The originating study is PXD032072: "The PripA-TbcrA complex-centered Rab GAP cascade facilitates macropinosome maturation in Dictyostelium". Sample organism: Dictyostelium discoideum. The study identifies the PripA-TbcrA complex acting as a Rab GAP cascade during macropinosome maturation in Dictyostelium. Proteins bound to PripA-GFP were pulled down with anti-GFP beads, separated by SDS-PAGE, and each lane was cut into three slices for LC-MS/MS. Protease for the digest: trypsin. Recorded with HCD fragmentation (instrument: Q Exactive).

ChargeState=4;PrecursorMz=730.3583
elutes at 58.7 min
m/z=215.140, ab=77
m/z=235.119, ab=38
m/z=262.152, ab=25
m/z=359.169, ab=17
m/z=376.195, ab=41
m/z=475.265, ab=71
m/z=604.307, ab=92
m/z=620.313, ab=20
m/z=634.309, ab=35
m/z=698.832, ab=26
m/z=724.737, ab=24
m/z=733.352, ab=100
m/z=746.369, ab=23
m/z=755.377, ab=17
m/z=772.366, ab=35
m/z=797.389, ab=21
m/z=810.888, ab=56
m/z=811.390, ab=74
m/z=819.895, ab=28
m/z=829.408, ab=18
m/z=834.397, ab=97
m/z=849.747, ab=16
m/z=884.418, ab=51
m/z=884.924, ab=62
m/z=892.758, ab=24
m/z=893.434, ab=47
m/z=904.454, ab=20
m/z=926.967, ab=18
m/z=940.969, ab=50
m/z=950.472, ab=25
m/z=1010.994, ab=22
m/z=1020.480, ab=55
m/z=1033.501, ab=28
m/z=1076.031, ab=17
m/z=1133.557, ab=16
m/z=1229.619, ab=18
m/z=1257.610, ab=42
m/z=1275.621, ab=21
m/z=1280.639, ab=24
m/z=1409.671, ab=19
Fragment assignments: y2 (262.15), y3 (376.20), y4 (475.27), y5 (604.31), y6 (733.35), y7 (834.40), y8 (1020.48), y9 (1133.56), y10 (1280.64), y11 (1409.67), y16++ (1010.99), y21+++ (849.75), y22+++ (892.76), b11 (1275.62), b13++ (755.38), b14++ (819.90), b15++ (893.43), b19+++ (772.37), y3-NH3 (359.17), b11-H2O (1257.61), b13-H2O++ (746.37), b14-H2O++ (810.89), b14-NH3++ (811.39), b15-H2O++ (884.42), b15-NH3++ (884.92), b16-H2O++ (940.97), a2 (215.14), int PH (235.12)
Peptide: ELESSRPVETFPHEFLWTEEVNSR
Chance of being right: 99%
Modifications: none
Mass error: +5.4 ppm
Intensity explained: 82%
Cleavages seen: 14 of 23
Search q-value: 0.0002
Taxon: Dictyostelium discoideum
Residues whose order the peaks leave open: E1-L2, S4-V8, E9-F11, P12-H13, S23-R24